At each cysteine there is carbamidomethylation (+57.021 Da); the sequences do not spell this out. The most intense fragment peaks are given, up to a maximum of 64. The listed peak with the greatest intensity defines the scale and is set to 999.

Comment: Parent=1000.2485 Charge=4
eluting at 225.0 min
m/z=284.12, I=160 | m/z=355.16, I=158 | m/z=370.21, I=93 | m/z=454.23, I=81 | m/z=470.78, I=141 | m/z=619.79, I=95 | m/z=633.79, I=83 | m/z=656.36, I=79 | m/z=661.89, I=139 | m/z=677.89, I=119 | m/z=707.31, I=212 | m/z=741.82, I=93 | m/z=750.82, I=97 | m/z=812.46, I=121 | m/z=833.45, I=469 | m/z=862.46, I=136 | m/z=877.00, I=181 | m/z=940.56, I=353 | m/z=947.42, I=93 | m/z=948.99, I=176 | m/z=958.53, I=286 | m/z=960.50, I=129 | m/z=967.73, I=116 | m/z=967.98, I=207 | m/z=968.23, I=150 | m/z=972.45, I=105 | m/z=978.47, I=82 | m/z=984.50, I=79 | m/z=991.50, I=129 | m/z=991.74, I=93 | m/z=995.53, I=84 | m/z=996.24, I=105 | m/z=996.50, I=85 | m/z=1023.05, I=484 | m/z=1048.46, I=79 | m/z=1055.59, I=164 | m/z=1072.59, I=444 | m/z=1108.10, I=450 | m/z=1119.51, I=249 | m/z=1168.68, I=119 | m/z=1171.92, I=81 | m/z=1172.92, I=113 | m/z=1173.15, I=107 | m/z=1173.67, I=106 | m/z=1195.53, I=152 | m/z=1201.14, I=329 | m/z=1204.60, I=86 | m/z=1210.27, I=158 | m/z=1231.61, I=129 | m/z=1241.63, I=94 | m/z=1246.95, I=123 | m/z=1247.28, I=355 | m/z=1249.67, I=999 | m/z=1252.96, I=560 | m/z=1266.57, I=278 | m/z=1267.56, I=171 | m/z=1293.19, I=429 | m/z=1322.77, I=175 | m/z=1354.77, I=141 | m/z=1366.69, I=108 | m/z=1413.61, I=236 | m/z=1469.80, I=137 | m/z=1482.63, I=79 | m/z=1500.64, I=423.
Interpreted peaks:
* 656.36 = y6
* 812.46 = y7 +R
* 940.56 = y8 +K
* 470.78 = y8++
* 1055.59 = y9 +D
* 1168.68 = y10 +I
* 1354.77 = y12 +SV
* 677.89 = y12++
* 1469.80 = y13 +D
* 877.00 = y16++ +GLI
* 958.53 = y17++ +Y
* 1023.05 = y18++ +E
* 1072.59 = y19++ +V
* 1108.10 = y20++ +A
* 1201.14 = y22++ +GE
* 1249.67 = y23++ +P
* 833.45 = y23+++
* 1293.19 = y24++ +S
* 862.46 = y24+++
* 1366.69 = y25++ +M(ox)
* 960.50 = y26+++ +F
* 1171.92 = y31+++
* 1210.27 = y32+++ +D
* 1252.96 = y33+++ +Q
* 370.21 = b3 +IQQ
* 972.45 = b8
* 1119.51 = b9 +F
* 1266.57 = b10 +F
* 633.79 = b10++
* 1413.61 = b11 +M(ox)
* 707.31 = b11++
* 1500.64 = b12 +S
* 750.82 = b12++
* 1482.63 = b12-H2O
* 741.82 = b12-H2O++
* 284.12 = internal PGE
* 355.16 = internal PGEA
* 454.23 = internal PGEAV
Possible identities:
#1 IQQDTDRDFFM(ox)SPGEAVEYGLIDSVIDKRPIQAVE, probability 99%
Modifications: oxidation on M11 | Elemental formula: C175H273N45O60S | Theoretical neutral mass: 3996.9415 Da | Matched intensity: 73% | Bond coverage: 21 of 34 | Precursor neutral mass: 3996.965 Da | Order not shown by the fragments: I1-Q2, T5-D8, G14-E15, G20-I22, S24-V25, P30-E35

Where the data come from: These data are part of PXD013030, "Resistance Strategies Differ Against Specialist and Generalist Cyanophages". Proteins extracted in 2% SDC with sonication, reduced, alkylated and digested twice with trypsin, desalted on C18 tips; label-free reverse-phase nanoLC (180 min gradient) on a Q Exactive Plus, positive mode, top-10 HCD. Conditions of this sample: organism: Synechococcus; treatment: cyanophage infection. Digestion of the proteins employed trypsin. Dissociation method: HCD.